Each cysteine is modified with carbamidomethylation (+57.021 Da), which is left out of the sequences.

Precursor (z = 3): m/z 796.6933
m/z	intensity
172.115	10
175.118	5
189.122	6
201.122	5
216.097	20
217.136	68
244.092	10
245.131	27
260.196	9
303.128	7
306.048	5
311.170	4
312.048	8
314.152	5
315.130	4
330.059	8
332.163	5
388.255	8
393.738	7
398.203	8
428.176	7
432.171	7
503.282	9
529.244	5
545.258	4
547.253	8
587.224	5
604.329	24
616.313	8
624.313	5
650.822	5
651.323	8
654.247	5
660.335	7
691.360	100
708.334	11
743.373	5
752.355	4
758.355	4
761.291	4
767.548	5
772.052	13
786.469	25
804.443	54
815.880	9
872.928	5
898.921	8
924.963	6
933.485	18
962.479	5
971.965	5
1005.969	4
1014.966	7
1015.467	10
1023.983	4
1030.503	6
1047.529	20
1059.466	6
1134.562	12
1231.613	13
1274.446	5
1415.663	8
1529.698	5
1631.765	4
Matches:
  MLSQSLTNDS[Phospho]PSNEISTDQLK | confident
Bond coverage: 14 of 20; Order not shown by the fragments: M1-L2, Q4-S5, T7-S10, L20-K21
Fragment annotation: 201.122: internal LS, 216.097: internal SQ, 217.136: a2, 244.092: internal NE, 245.131: b2, 260.196: y2, 303.128: internal SQS, 314.152: b3-H2O, 332.163: b3, 388.255: y3, 428.176: internal PSNE, 432.171: internal STDQ, 503.282: y4, 529.244: b5-H2O, 547.253: b5, 604.329: y5, 616.313: y11^2, 650.822: y12-H3PO4^2, 660.335: b6, 691.360: y6, 708.334: y13-H3PO4^2, 743.373: b7-H2O, 804.443: y7, 815.880: y15-H3PO4^2, 933.485: y8, 1030.503: y9-NH3, 1047.529: y9, 1059.466: b10-H3PO4, 1134.562: y10, 1231.613: y11, 1415.663: y13-H3PO4, 1529.698: y14-H3PO4

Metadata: Species listed for the study: Saccharomyces cerevisiae and Homo sapiens. Sample details: extract: phosphopeptides (Fe(III)-IMAC enrichment). Recorded on Orbitrap Fusion Lumos.